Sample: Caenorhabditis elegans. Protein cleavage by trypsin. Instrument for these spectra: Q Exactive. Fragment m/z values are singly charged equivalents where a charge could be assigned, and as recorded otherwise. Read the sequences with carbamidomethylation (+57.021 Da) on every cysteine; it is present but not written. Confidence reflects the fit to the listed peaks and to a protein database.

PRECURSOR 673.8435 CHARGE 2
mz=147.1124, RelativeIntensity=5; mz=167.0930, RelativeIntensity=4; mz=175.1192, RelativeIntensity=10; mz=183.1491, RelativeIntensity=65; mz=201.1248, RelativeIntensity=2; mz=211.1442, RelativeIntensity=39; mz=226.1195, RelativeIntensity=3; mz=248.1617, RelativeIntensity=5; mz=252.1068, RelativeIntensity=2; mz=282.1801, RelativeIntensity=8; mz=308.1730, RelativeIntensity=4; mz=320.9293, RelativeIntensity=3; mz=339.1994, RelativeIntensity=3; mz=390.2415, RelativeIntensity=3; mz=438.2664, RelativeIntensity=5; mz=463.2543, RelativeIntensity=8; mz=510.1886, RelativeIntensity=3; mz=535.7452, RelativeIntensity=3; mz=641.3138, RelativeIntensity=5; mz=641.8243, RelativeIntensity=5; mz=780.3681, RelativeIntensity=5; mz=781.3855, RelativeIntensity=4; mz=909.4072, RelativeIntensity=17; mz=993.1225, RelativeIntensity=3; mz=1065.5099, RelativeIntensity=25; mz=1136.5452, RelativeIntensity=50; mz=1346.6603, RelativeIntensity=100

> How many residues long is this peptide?
Its length is 13 residues.

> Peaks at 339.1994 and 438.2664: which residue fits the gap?
The observed gap, 99.0670, agrees with the residue mass of valine (V), 99.0684.

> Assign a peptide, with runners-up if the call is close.
PLAGVETTDSQTK (99%)

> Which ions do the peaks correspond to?
y1	147.1124
a2	183.1491
b2	211.1442
y2	248.1617
b3	282.1801
b4	339.1994
b5	438.2664
y4	463.2543
y7	780.3681
y8	909.4072
y10	1065.5099
y11	1136.5452

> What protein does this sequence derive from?
Twitchin (unc-22, Q23551), residues 4487 to 4499.